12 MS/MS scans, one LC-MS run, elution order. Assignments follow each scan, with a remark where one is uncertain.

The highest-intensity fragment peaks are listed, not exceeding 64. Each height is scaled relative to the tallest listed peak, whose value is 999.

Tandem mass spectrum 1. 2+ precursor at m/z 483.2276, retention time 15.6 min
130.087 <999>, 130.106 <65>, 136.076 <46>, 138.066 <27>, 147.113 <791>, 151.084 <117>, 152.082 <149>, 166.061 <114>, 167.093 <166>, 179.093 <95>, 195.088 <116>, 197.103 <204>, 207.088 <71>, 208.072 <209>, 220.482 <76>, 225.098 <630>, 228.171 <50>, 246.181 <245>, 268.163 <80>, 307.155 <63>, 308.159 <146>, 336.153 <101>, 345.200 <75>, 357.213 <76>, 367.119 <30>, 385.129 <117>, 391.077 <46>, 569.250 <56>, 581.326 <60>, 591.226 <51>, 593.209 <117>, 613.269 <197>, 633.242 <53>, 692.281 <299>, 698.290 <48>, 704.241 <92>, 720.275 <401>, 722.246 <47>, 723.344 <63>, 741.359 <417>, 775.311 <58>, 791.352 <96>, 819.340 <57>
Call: SHC(cam)IAEVK, carrying a sodium ion in place of a proton (+21.982 Da) at an undetermined site 90%
What each peak is: y1 at 147.113 | y2 at 246.181 | y5 at 581.326 | y6 at 741.359 | b2 at 225.098 | b3 at 385.129 | b5 at 569.250 | b6 at 720.275 | b7 at 819.340 | y1-NH3 at 130.087 | y2-H2O at 228.171 | y6-H2O at 723.344 | b2-H2O at 207.088 | b3-H2O at 367.119 | a2 at 197.103 | a6 at 692.281 | a7 at 791.352 | internal IAE(na) at 336.153

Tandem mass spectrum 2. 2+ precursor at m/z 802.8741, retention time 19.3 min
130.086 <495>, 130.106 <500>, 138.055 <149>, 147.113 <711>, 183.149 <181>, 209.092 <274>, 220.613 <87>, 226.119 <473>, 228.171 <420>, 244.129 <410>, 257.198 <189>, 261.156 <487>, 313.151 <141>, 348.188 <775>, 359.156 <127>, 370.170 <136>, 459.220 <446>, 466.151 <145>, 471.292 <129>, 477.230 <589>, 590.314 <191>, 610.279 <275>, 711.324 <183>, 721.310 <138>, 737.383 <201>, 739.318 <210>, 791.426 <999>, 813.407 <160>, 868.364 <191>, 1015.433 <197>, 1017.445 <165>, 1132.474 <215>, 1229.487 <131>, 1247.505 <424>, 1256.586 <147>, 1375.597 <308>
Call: VKKDDEEFIESNK and an aluminium ion in place of three protons (+23.958 Da), position not fixed by the fragments 90%
What each peak is: y1 at 147.113 | y2 at 261.156 | y3 at 348.188 | y4 at 477.230 | y5 at 590.314 | y6 at 737.383 | b2 at 228.171 | b4 at 471.292 | b5 at 610.279 | b6 at 739.318 | b7 at 868.364 | b8 at 1015.433 | y1-NH3 at 130.086 | y2-NH3 at 244.129 | y4-H2O at 459.220 | b6-H2O at 721.310 | a6 at 711.324 | internal KK at 257.198

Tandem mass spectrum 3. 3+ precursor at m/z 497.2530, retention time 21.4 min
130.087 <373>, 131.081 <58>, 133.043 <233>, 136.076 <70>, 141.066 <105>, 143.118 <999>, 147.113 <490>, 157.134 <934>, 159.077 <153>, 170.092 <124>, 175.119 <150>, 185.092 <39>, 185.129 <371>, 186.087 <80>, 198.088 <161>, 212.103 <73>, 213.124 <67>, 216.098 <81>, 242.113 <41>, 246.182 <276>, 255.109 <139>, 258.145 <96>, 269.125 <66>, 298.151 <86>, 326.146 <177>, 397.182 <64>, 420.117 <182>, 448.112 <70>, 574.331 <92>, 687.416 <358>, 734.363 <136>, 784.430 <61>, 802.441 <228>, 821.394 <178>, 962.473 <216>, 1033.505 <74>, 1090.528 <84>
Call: LAGGTGAC(cam)N(deam)GRVEVK 99%
Precursor mass error: +1.1 ppm
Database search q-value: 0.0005
What each peak is: y1 at 147.113 | y2 at 246.182 | y6 at 687.416 | y7 at 802.441 | y8 at 962.473 | y9 at 1033.505 | y10 at 1090.528 | b2 at 185.129 | y1-NH3 at 130.087 | y7-H2O at 784.430 | a2 at 157.134 | internal GT-CO at 131.081 | internal GT-H2O at 141.066 | internal GT at 159.077 | internal AGG at 186.087 | internal GGT-H2O at 198.088 | internal GGT at 216.098 | immonium C(cam) at 133.043

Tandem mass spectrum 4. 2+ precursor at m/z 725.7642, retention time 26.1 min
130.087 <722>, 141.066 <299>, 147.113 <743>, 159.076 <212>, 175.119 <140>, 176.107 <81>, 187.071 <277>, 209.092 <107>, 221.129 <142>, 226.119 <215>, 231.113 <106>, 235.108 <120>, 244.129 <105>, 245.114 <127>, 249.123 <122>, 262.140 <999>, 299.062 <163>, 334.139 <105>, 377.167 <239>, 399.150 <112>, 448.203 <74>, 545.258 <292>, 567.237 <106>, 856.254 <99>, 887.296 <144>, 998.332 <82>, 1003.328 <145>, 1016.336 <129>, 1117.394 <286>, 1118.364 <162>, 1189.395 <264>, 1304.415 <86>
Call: ADFTEC(cam)C(cam)PADDK with a sodium ion in place of a proton (+21.982 Da); the site is not settled 90%
What each peak is: y1 at 147.113 | y2 at 262.140 | y3 at 377.167 | y4 at 448.203 | y5 at 545.258 | y8 at 1016.336 | y9 at 1117.394 | b2 at 187.071 | b3 at 334.139 | b8 at 1003.328 | b10 at 1189.395 | b11 at 1304.415 | y1-NH3 at 130.087 | y2-H2O at 244.129 | y2-NH3 at 245.114 | y8-H2O at 998.332 | a2 at 159.076 | internal FT-CO at 221.129 | internal FT-H2O at 231.113 | internal FT at 249.123 | internal PADD at 399.150

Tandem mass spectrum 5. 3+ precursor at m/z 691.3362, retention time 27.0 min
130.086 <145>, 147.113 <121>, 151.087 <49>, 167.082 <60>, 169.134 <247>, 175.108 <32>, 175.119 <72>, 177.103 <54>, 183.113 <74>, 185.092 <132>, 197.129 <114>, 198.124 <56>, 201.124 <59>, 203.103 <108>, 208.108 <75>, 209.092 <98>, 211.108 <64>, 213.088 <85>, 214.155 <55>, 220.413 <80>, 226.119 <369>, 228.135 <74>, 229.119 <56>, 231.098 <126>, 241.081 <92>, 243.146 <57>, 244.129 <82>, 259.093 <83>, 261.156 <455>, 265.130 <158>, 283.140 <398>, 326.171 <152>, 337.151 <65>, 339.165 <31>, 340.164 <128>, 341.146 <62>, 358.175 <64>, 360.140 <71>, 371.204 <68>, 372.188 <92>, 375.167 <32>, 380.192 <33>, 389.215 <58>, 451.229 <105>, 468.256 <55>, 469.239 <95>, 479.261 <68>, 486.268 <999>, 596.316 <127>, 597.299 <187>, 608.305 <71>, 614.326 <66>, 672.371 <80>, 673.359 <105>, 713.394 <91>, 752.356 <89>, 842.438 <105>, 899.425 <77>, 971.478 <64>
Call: D(-h2o)GKPVESGFTTEEVQPQNK 80%
What each peak is: y1 at 147.113 | y2 at 261.156 | y3 at 389.215 | y4 at 486.268 | y5 at 614.326 | y6 at 713.394 | y7 at 842.438 | y8 at 971.478 | b3 at 283.140 | b4 at 380.192 | b5 at 479.261 | b6 at 608.305 | b8 at 752.356 | b9 at 899.425 | y1-NH3 at 130.086 | y2-H2O at 243.146 | y2-NH3 at 244.129 | y3-H2O at 371.204 | y3-NH3 at 372.188 | y4-H2O at 468.256 | y4-NH3 at 469.239 | y5-NH3 at 597.299 | b3-H2O at 265.130 | b7-H2O++ at 339.165 | internal PV-CO at 169.134 | internal TT-CO at 175.108 | internal TT-H2O at 185.092 | internal PV at 197.129 | internal QP-CO at 198.124 | internal VE-CO at 201.124 | internal TT at 203.103 | internal VE-H2O at 211.108 | internal TE-H2O at 213.088 | internal QP at 226.119 | internal VQ at 228.135 | internal VE at 229.119 | internal TE at 231.098 | internal EE-H2O at 241.081 | internal EE at 259.093 | internal PVE at 326.171 | internal PQN at 340.164 | internal TEE at 360.140

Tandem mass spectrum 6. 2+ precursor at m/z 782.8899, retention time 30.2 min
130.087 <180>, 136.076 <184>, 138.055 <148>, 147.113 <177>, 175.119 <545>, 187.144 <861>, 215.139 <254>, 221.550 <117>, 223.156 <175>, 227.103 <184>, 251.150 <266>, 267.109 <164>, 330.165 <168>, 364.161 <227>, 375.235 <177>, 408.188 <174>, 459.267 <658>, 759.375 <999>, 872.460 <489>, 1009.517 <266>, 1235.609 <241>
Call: TLDPEHLGQN(deam)GVQR 98%
Precursor mass error: +0.7 ppm
What each peak is: y1 at 175.119 | y4 at 459.267 | y7 at 759.375 | y8 at 872.460 | y9 at 1009.517 | y11 at 1235.609 | b2 at 215.139 | b3 at 330.165 | a2 at 187.144 | internal HL-CO at 223.156 | internal PE at 227.103 | internal HL at 251.150 | internal EH at 267.109 | internal PEH at 364.161

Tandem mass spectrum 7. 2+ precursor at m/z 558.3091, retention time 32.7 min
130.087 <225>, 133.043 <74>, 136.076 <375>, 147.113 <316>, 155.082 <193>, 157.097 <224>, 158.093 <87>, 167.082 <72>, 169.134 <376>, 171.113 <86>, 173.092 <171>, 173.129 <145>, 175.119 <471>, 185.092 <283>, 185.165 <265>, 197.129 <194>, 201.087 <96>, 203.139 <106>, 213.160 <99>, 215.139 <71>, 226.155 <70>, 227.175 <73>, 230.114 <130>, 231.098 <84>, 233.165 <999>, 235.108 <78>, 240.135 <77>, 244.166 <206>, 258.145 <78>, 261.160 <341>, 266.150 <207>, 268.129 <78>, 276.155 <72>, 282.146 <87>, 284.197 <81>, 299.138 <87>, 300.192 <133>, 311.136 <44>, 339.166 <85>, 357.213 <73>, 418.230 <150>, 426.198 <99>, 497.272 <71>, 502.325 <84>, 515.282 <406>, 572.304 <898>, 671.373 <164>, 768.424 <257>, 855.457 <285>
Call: LFSPVGPP(ox)ASK 70%
What each peak is: y1 at 147.113 | y4 at 418.230 | y5 at 515.282 | y5++ at 258.145 | y6 at 572.304 | y7 at 671.373 | y8 at 768.424 | y9 at 855.457 | b2 at 261.160 | y1-NH3 at 130.087 | y5-H2O at 497.272 | a2 at 233.165 | internal GP at 155.082 | internal VG at 157.097 | internal SP-H2O at 167.082 | internal PV-CO at 169.134 | internal SP at 185.092 | internal PV at 197.129 | internal FS at 235.108 | internal GPP(ox) at 268.129 | internal PP(ox)A at 282.146 | internal GPP(ox)A at 339.166

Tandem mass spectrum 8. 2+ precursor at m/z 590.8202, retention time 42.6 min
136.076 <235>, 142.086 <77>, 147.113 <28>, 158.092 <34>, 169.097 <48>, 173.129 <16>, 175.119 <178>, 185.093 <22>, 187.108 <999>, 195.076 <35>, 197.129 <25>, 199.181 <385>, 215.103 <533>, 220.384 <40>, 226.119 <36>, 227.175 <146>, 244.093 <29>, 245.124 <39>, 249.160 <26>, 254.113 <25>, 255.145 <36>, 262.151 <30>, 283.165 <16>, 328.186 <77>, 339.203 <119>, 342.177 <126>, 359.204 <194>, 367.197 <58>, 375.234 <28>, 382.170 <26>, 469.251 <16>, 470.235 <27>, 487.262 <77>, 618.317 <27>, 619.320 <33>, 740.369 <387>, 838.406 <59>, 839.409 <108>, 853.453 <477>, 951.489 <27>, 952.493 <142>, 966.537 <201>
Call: DVLLN(-nh3)GVQPSR 70%
What each peak is: y1 at 175.119 | y2 at 262.151 | y3 at 359.204 | y4 at 487.262 | y7 at 740.369 | y8 at 853.453 | y9 at 966.537 | b2 at 215.103 | b3 at 328.186 | y1-NH3 at 158.092 | y2-NH3 at 245.124 | y3-NH3 at 342.177 | y4-H2O at 469.251 | y4-NH3 at 470.235 | a2 at 187.108 | internal PS at 185.093 | internal LL-CO at 199.181 | internal QP at 226.119 | internal LL at 227.175 | internal N(-nh3)GV at 254.113 | internal LN(-nh3)GV at 367.197 | internal N(-nh3)GVQ at 382.170

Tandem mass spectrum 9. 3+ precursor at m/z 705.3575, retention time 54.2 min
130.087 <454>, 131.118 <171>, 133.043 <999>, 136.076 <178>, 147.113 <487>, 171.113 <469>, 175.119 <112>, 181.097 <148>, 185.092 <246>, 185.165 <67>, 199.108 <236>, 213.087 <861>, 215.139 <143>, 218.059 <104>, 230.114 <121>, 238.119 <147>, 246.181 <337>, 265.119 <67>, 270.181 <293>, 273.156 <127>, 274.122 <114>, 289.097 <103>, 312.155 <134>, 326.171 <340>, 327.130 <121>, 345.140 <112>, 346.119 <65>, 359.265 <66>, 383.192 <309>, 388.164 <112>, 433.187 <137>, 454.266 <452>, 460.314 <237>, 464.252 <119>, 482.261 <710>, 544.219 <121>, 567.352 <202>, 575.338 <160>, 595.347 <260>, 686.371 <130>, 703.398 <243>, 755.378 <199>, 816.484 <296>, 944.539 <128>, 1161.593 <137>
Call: PDLGVLC(cam)PTGC(cam)QLQDTLVK 99%
Precursor mass error: -1.9 ppm
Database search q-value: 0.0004
What each peak is: y1 at 147.113 | y2 at 246.181 | y3 at 359.265 | y4 at 460.314 | y5 at 575.338 | y6 at 703.398 | y7 at 816.484 | y8 at 944.539 | y10 at 1161.593 | b2 at 213.087 | b3 at 326.171 | b4 at 383.192 | b5 at 482.261 | b6 at 595.347 | b7 at 755.378 | y1-NH3 at 130.087 | y6-NH3 at 686.371 | b5-H2O at 464.252 | a2 at 185.092 | a5 at 454.266 | a6 at 567.352 | internal LG at 171.113 | internal PT-H2O at 181.097 | internal PT at 199.108 | internal TL at 215.139 | internal GC(cam) at 218.059 | internal LGV at 270.181 | internal LC(cam) at 274.122 | internal C(cam)Q at 289.097 | internal QDT-H2O at 327.130 | internal QDT at 345.140 | internal GC(cam)Q at 346.119 | internal PTGC(cam)Q at 544.219 | immonium C(cam) at 133.043

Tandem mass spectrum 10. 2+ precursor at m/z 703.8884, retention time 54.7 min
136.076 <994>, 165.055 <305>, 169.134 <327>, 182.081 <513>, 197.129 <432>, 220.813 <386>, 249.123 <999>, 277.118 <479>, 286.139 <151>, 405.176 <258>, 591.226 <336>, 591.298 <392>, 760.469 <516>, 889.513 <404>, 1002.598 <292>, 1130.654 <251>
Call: FEQLELRPVLY 99%
Precursor mass error: +1.2 ppm
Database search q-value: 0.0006
What each peak is: y1 at 182.081 | y6 at 760.469 | y7 at 889.513 | y8 at 1002.598 | y9 at 1130.654 | b2 at 277.118 | b3 at 405.176 | a2 at 249.123 | internal PV-CO at 169.134 | internal PV at 197.129 | immonium Y at 136.076

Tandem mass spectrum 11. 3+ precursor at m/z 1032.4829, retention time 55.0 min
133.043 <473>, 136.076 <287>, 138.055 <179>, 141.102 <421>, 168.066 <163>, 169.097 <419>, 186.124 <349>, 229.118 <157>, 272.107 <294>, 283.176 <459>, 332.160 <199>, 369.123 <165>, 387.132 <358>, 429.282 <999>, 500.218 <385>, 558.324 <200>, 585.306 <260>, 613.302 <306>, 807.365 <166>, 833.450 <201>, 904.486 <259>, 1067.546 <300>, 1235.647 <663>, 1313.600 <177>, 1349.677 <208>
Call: C(pyrocam)KDLLGGGVSVEDC(cam)C(cam)LNPAYAFQEPGKK 40%
What each peak is: y4 at 429.282 | y5 at 558.324 | y7 at 833.450 | y8 at 904.486 | y9 at 1067.546 | y11 at 1235.647 | y12 at 1349.677 | b2 at 272.107 | b3 at 387.132 | b4 at 500.218 | b5 at 613.302 | b13 at 1313.600 | b3-H2O at 369.123 | a5 at 585.306 | internal PA-CO at 141.102 | internal PA at 169.097 | internal GK at 186.124 | internal DL at 229.118 | internal PGK at 283.176 | internal PAY at 332.160 | immonium C(cam) at 133.043 | immonium Y at 136.076

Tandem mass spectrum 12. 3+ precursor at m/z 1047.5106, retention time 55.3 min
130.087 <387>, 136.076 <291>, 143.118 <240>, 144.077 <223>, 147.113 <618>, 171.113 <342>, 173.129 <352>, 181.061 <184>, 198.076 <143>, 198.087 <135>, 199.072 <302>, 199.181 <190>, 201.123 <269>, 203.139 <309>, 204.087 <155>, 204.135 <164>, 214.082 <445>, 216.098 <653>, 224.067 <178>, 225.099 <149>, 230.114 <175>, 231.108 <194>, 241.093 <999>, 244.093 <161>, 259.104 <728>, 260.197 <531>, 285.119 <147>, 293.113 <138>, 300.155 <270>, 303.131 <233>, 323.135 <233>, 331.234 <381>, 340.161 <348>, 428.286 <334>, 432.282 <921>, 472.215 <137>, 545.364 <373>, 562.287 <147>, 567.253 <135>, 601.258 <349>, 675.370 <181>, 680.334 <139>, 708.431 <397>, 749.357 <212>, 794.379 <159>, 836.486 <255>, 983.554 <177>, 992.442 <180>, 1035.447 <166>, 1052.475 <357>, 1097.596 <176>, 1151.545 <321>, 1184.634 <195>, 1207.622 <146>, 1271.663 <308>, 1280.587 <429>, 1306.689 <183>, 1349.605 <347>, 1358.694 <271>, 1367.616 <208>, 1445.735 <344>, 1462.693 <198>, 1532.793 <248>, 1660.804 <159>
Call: (cam)-NSVNELSHNVESISQSSSSNFQYITALK 65%
What each peak is: y1 at 147.113 | y2 at 260.197 | y3 at 331.234 | y4 at 432.282 | y5 at 545.364 | y6 at 708.431 | y7 at 836.486 | y8 at 983.554 | y9 at 1097.596 | y10 at 1184.634 | y11 at 1271.663 | y12 at 1358.694 | y13 at 1445.735 | y15 at 1660.804 | b2 at 259.104 | b4 at 472.215 | b5 at 601.258 | b9 at 1052.475 | b10 at 1151.545 | b11 at 1280.587 | b12 at 1367.616 | y1-NH3 at 130.087 | b2-H2O at 241.093 | b3-H2O at 340.161 | b9-NH3 at 1035.447 | b12-H2O at 1349.605 | b13-H2O at 1462.693 | a1 at 144.077 | a2 at 231.108 | internal LS-CO at 173.129 | internal SQ-H2O at 198.087 | internal LS at 201.123 | internal SQ at 216.098 | internal SH at 225.099 | internal NE at 244.093 | internal SQS-H2O at 285.119 | internal SQS at 303.131 | immonium Y at 136.076

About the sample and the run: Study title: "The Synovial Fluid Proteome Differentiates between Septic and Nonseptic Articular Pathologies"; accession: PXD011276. The biological source of the sample is Equus caballus. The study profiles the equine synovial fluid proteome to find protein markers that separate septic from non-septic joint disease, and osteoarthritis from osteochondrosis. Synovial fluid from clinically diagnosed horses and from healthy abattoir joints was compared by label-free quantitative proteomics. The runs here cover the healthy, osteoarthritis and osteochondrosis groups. Synovial fluid treated with hyaluronidase, low-abundance proteins enriched with ProteoMiner beads, on-bead trypsin digestion with RapiGest; nano-LC C18 2 h gradient, Q Exactive HF positive DDA top12 HCD; Progenesis QI label-free quantification. Recorded for this sample: material: synovial fluid; health: osteoarthritis; extract: ProteoMiner low-abundance protein enrichment, on-bead tryptic digest. Digestion was done with trypsin.